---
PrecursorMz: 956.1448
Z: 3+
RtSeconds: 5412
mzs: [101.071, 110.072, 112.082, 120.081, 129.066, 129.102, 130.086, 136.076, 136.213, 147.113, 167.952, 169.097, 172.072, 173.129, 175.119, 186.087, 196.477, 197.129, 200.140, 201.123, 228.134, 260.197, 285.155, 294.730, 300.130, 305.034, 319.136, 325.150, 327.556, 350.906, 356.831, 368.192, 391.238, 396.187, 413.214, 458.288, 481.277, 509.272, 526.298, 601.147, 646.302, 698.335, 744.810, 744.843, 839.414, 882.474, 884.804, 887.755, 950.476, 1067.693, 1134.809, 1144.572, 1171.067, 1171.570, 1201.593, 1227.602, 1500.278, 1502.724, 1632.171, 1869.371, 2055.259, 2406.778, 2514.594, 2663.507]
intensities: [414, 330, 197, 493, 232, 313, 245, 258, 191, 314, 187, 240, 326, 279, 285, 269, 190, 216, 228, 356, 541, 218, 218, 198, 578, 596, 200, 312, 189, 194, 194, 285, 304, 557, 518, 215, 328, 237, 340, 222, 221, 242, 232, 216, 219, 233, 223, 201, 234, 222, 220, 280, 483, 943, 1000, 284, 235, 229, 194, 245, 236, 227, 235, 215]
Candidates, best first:
- GAGNLLGAQQHGFIDSVGFDLYSQMLK: highly likely, 90%
Chemical formula: C128H196N34O39S; Error: +0.2 ppm; Matched intensity: 55%; Bonds covered: 12 of 26; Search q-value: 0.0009; Neutral mass: 2865.413 Da
Peak identities:
a2: 101.071
imm(H): 110.072
imm(F): 120.081
b2: 129.066
y1-H2O: 129.102
y1-NH3: 130.086
imm(Y): 136.076
y1: 147.113
internal GN: 172.072
b3: 186.087
internal NL-CO: 200.140
internal NL: 228.134
y2: 260.197
internal GNL: 285.155
b4: 300.130
y3: 391.238
b5-NH3: 396.187
b5: 413.214
b6-NH3: 509.272
b6: 526.298
y7: 882.474
parent-NH3^3: 950.476
y9: 1144.572
y21^2: 1171.067
y21^2 iso1: 1171.570
y10: 1201.593
y22^2: 1227.602
y13: 1502.724

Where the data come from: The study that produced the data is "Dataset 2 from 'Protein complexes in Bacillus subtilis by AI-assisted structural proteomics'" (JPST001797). The sample was obtained from Bacillus subtilis subsp. subtilis str. 168. Recorded for this sample: strain: 168; material: cell debris (insoluble fraction); treatment: in-cell crosslinking with DSSO; fraction: SCX 7, SEC 7. Cleaved with trypsin. What were the spectra measured on? Q Exactive HF.